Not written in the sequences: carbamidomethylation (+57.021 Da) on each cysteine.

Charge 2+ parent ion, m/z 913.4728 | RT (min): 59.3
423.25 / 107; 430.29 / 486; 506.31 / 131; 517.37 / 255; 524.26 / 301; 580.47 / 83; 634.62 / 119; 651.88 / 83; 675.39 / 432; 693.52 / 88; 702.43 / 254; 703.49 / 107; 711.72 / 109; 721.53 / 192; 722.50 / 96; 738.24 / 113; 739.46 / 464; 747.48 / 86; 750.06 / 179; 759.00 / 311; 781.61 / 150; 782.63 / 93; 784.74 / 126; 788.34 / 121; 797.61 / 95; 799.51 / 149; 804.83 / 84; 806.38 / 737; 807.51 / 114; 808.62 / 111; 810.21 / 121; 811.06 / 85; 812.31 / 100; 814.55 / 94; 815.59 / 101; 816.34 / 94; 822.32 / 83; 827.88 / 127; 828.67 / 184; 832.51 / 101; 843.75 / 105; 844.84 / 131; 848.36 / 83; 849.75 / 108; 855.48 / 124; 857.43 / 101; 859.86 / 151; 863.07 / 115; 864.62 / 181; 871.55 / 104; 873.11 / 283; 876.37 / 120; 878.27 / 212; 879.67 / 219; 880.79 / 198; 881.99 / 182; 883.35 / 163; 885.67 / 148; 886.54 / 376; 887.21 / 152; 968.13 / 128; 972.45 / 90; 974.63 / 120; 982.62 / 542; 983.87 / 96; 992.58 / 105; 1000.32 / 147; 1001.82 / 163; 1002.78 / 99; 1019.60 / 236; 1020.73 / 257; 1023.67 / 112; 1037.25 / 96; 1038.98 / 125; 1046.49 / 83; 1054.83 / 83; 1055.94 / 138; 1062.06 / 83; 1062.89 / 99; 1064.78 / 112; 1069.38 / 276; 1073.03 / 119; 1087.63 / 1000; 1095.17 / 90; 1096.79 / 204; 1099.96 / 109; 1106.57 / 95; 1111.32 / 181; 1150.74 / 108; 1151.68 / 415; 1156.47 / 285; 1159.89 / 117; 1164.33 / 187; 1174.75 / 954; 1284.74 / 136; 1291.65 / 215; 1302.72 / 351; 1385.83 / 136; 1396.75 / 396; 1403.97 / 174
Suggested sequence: D(-18.01)IVLTQSPAIMSASPGEK
Estimated confidence: 0.65
Competing matches: DIVLT(-18.01)QSPAIMSASPGEK - 0.20
Positional isomers that this scan does not fully resolve.
Precursor neutral mass: 1824.931 Da
Fragment assignments under the best match: 423.25 is b4; 430.29 is y4; 506.31 is b5-18; 517.37 is y5; 524.26 is b5; 675.39 is y7; 702.43 is y14^2; 721.53 is b7-18; 739.46 is b7; 759.00 is y15^2; 806.38 is y8; 807.51 is y8+i; 1020.73 is b10; 1087.63 is y11; 1151.68 is b11; 1174.75 is y12; 1302.72 is y13; 1396.75 is b14

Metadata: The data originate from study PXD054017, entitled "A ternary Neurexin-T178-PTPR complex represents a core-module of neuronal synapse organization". The study covers Mus musculus and Rattus norvegicus. Sample conditions: material: brain membrane fraction; genotype: HA-CBLN1 knock-in; treatment: affinity purification with anti-HA-CBLN1; method: Orbitrap Elite, CID top10. Peptides were generated by digestion with trypsin. The fragment scans are low resolution (about ±0.5 m/z).